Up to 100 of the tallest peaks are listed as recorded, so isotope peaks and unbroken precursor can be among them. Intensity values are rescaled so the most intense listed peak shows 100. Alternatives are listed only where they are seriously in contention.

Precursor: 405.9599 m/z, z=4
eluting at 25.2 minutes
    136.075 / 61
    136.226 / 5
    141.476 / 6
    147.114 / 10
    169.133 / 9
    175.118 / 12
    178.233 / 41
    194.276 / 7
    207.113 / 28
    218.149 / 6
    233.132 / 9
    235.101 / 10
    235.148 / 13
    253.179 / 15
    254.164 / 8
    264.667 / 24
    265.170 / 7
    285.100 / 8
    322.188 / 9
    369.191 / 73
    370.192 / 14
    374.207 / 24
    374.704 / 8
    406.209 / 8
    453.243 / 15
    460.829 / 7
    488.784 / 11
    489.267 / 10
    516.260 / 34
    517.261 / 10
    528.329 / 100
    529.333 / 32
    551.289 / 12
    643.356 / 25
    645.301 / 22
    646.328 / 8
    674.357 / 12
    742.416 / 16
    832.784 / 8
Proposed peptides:
1. RPDFEAYVDPQKR: 99%
PTMs: none | Molecular formula: C72H109N21O22 | Monoisotopic mass: 1619.8056 Da | Error: +3.0 ppm | Source protein: Uncharacterized protein (I4F81_005541, A0ACC3BYM7) | Location: 217-229 | Residues whose order the peaks leave open: R1-P2, P10-K12
Peak labels: immonium Y 136.075, y1 175.118, b2 254.164, y4++ 264.667, y4++ M+1 265.170, b3 369.191, b3 M+1 370.192, y7++ 453.243, b4 516.260, b4 M+1 517.261, y4 528.329, y4 M+1 529.333, y5 643.356, b5 645.301, y6 742.416

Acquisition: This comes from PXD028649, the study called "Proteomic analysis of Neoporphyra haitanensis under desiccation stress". The origin of the sample is Pyropia haitanensis. Sample conditions: material: thalli; treatment: hydrated (control). The peptides result from digestion with trypsin. Setup: Orbitrap Fusion Lumos, HCD.